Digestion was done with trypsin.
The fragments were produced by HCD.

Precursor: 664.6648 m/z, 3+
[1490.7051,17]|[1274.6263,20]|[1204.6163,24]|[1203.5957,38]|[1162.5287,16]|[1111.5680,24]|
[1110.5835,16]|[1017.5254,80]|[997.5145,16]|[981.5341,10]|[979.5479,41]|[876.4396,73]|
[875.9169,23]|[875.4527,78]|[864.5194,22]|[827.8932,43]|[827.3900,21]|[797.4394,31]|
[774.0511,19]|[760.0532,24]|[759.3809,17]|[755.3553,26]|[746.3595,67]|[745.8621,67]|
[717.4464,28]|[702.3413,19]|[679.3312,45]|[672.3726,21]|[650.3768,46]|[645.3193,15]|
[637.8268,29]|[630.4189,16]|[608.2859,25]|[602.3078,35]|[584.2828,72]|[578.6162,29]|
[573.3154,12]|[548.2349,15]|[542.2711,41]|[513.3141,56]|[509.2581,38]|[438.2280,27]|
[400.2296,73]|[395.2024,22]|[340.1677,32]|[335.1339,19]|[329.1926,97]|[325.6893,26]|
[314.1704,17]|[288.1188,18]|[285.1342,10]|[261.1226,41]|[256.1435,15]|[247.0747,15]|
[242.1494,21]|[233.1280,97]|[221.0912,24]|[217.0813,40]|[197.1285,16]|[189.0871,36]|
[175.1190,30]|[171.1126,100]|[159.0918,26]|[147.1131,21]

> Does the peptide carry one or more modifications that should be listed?
No, none to report.

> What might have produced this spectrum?
LGAPYSEAWGYFHLAPGR
P(correct): 99%

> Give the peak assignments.
- 159.0918: imm(W)
- 171.1126: b2
- 175.1190: y1
- 189.0871: internal-SE-28
- 217.0813: internal-SE
- 221.0912: internal-GY
- 233.1280: internal-PY-28
- 242.1494: b3
- 261.1226: internal-PY
- 285.1342: internal-FH
- 288.1188: internal-SEA
- 325.6893: y6(2+)
- 329.1926: y3
- 400.2296: y4
- 509.2581: y9(2+)
- 513.3141: y5
- 548.2349: internal-PYSEA
- 584.2828: y15(3+)
- 602.3078: y10(2+)
- 637.8268: y11(2+)
- 650.3768: y6
- 702.3413: y12(2+)
- 745.8621: y13(2+)
- 746.3595: y13(2+) 13C
- 797.4394: y7
- 827.3900: y14(2+)
- 875.9169: y15(2+)
- 1017.5254: y9
- 1203.5957: y10
- 1274.6263: y11
- 1490.7051: y13